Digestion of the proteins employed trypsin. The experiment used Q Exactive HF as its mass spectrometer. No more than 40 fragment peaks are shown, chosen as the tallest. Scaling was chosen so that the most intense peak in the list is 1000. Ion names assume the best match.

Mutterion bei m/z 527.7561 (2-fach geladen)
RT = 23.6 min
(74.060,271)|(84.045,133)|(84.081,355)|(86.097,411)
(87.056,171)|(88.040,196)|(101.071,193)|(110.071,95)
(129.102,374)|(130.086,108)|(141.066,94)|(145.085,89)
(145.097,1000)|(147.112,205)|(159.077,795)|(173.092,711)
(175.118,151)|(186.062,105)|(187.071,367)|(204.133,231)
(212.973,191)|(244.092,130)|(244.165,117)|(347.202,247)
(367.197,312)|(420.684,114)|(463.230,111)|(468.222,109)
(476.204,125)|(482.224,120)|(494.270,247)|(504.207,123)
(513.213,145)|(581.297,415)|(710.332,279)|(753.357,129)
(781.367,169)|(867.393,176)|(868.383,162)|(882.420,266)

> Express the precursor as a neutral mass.
Mass (neutral) 1053.498 Da, computed as (m/z − 1.00728) × 2.

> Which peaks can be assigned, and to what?
147.112 (y1 +K), 204.133 (y2 +G), 367.197 (y3 +Y), 482.224 (y4 +D), 581.297 (y5 +V), 710.332 (y6 +E), 781.367 (y7 +A), 882.420 (y8 +T), 173.092 (b2 +TA), 129.102 (y1-H2O), 130.086 (y1-NH3), 468.222 (y9-H2O(2+)), 74.060 (a1), 145.097 (a2), 84.045 (immonium E-H2O), 84.081 (immonium K-NH3), 88.040 (immonium D)

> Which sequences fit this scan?
TATAEVDYGK
P(correct): 99%

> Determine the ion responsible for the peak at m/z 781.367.
The peak at m/z 781.367 is the ion y7, which here means the last 7 residues (AEVDYGK), charge 1+.

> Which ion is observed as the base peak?
Ion: a2. m/z: 145.097. Corresponds to the first 2 residues (TA), charge 1+, minus CO.